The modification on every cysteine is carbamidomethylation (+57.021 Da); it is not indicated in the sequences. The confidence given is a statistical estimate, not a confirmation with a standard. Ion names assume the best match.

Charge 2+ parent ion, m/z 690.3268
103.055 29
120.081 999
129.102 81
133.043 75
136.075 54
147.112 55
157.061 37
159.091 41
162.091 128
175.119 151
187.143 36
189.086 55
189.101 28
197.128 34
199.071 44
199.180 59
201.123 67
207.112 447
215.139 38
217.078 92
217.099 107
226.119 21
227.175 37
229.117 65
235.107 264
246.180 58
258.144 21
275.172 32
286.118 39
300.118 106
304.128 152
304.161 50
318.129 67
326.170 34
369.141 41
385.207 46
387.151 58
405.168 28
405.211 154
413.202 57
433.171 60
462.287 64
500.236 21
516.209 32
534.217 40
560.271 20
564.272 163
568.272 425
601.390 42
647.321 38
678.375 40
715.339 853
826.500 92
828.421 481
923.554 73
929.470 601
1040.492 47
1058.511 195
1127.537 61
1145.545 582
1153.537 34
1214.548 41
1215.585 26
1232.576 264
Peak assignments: y1 +R (175.119), y2 +E (304.161), y3 +T (405.211), y4 +Y (568.272), y5 +F (715.339), y6 +L (828.421), y7 +T (929.470), y8 +E (1058.511), y9 +S (1145.545), y10 +S (1232.576), b2 +FS (235.107), y9-H2O (1127.537), y9-H2O++ (564.272), b2-H2O (217.099), b3-H2O (304.128), b4-H2O (433.171), b5-H2O (534.217), a2 (207.112), internal-TL-CO (187.143), internal-TL-H2O (197.128), internal-TL (215.139), internal-SET-H2O (300.118), internal-SET (318.129), imm. F (120.081), imm. Y (136.075)
Rank 1: FSSETLFYTER - 99%
Mods: none; Cleavages seen: 10 of 10; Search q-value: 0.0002; Residues whose order the peaks leave open: none

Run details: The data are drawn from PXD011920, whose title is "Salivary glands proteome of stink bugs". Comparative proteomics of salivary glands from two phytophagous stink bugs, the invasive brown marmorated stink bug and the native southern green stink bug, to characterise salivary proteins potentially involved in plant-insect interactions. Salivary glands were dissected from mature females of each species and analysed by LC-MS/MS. Digestion was done with trypsin. These spectra were measured on Q Exactive Plus.